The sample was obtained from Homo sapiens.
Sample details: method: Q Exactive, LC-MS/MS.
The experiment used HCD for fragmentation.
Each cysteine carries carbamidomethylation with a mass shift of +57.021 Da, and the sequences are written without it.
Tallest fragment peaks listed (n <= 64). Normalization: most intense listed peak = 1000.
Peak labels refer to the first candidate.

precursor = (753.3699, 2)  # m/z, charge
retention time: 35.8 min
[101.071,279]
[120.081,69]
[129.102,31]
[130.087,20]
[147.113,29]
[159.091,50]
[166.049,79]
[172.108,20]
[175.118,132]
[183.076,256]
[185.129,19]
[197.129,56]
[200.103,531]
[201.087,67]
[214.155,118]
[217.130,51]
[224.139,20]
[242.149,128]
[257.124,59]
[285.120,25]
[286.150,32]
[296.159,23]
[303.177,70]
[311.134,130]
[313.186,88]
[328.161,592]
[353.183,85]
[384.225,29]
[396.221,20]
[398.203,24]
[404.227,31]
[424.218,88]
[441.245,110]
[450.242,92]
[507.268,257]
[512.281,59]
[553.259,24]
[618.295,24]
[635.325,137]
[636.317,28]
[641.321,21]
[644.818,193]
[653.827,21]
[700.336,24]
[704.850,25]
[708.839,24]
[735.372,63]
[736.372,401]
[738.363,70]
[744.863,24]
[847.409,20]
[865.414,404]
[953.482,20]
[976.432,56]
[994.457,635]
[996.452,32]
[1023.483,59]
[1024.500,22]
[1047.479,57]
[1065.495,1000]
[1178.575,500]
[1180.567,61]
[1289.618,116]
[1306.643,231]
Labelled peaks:
175.12 → y1 +R
303.18 → y2 +Q
450.24 → y3 +F
507.27 → y4 +G
635.33 → y5 +Q
736.37 → y6 +T
865.41 → y7 +E
994.46 → y8 +E
1065.50 → y9 +A
1178.58 → y10 +L
1306.64 → y11 +Q
653.83 → y11^2
200.10 → b2 +AQ
328.16 → b3 +Q
441.25 → b4 +L
512.28 → b5 +A
641.32 → b6 +E
286.15 → y2-NH3
618.30 → y5-NH3
847.41 → y7-H2O
1047.48 → y9-H2O
1289.62 → y11-NH3
644.82 → y11-H2O^2
708.84 → y12-H2O^2
183.08 → b2-NH3
311.13 → b3-NH3
424.22 → b4-NH3
172.11 → a2
744.86 → prec-NH3^2
185.13 → internal LA
201.09 → internal AE
214.16 → internal QL-CO
242.15 → internal QL
257.12 → internal QQ
313.19 → internal QLA
101.07 → imm Q
120.08 → imm F
Interpretation: AQQLAEETQGFQR
Confidence: 99%
Mods: none
Elemental formula: C63H100N20O23
Precursor error: -1.2 ppm
Matched intensity: 87%
Precursor neutral mass: 1504.725 Da